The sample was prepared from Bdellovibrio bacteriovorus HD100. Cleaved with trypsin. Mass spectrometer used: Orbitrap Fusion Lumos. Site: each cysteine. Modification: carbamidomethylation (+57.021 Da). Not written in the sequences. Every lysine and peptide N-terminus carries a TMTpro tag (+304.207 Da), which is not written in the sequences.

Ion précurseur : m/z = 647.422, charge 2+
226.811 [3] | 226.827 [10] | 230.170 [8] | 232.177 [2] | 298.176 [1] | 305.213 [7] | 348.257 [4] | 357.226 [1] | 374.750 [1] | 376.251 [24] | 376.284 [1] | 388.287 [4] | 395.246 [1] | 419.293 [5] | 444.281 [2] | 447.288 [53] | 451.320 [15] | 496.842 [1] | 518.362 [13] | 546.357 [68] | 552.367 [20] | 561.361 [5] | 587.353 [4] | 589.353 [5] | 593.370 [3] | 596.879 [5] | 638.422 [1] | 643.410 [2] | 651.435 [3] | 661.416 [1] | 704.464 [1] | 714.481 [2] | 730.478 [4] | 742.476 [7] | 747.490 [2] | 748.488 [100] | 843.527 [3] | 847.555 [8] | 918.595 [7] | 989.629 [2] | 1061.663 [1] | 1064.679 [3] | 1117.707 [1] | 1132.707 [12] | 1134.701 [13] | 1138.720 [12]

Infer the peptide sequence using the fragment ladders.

The precursor's neutral mass is 1292.829 Da, given m/z 647.422 and charge 2+.

The y series is read from the C-terminus and starts from water plus a proton (19.018):
y1 451.320: +432.302 = K(+304.21)
y2 552.367: +101.047 = T
y3 651.435: +99.068 = V
y4 748.488: +97.053 = P
y5 847.555: +99.067 = V
y6 918.595: +71.040 = A
From the last y ion up to MH+: 375.24 = A with the terminal +304.21

Here is the b series, read from the N-terminus and starting from a proton (1.007):
b1 376.251: +375.244 = A with the terminal +304.21
b2 447.288: +71.037 = A
b3 546.357: +99.069 = V
b4 643.410: +97.053 = P
b5 742.476: +99.066 = V
b6 843.527: +101.051 = T
Interval from the last b ion to the full peptide (MH+ less H2O): 432.30 = K(+304.21)

Result: AAVPVTK, 1292.831 Da (calculated).

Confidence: confident, 99%
Marked peaks:
748.488: y4
546.357: b3
447.288: b2
376.251: b1
552.367: y2
451.320: y1
518.362: a3
847.555: y5
305.213: intact tag
918.595: y6
742.476: b5
419.293: a2
348.257: a1
730.478: y4-18
843.527: b6
651.435: y3
643.410: b4
714.481: a5
638.422: precursor-18^2
374.750: y4^2
298.176: internal PVT